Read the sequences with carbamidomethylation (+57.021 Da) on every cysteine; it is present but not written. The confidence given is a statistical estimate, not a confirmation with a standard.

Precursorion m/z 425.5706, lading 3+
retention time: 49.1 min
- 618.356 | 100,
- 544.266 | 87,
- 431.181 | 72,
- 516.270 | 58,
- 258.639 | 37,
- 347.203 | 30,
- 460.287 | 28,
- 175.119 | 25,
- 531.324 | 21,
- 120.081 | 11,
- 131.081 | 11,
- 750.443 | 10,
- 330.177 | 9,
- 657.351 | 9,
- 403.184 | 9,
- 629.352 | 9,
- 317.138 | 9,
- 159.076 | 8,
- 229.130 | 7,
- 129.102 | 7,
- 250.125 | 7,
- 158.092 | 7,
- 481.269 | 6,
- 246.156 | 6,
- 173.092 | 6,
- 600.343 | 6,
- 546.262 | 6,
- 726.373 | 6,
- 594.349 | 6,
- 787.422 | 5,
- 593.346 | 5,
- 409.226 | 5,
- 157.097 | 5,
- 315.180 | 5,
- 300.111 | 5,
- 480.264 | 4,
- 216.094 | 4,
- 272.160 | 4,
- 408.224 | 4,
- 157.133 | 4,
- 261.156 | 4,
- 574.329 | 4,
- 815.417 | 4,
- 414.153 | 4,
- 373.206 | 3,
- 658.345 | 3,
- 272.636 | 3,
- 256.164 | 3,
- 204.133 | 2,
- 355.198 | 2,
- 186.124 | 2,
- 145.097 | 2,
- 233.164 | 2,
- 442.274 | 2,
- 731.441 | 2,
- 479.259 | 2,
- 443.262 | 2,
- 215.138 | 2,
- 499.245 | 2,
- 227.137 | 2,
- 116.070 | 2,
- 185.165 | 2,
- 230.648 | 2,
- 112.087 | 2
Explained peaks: y_6 at 618.356 | b_4 at 544.266 | b_3 at 431.181 | a_4 at 516.270 | y_3 at 347.203 | y_4 at 460.287 | y_1 at 175.119 | y_5 at 531.324 | int SA-CO at 131.081 | y_3-NH3 at 330.177 | b_5 at 657.351 | a_3 at 403.184 | a_5 at 629.352 | b_2 at 317.138 | int SA at 159.076 | y_2-NH3 at 229.130 | y_1-NH3 at 158.092 | y_2 at 246.156 | int TA at 173.092 | y_6-H2O at 600.343 | b_6-H2O at 726.373 | a_7 at 787.422 | b_2-NH3 at 300.111 | b_3 2+ at 216.094 | int ISA at 272.160 | b_7 at 815.417 | b_3-NH3 at 414.153 | int SALT at 373.206 | b_4 2+ at 272.636 | int TA-CO at 145.097 | y_4-H2O at 442.274 | y_7 at 731.441 | y_4-NH3 at 443.262 | int LT at 215.138 | y_4 2+ at 230.648 | immonium R-NH3 at 112.087
Best hit: CRNIISALTAR
P(correct): 99%
PTMs: only the fixed ones
Calculated mass: 1273.6925 Da
Intensity explained: 79%
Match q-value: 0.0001
Observed mass: 1273.690 Da

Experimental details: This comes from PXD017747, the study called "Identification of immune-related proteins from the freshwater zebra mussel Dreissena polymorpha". The analysed material came from Dreissena polymorpha. enzyme=trypsin. Measurements were performed with Q Exactive HF as the instrument.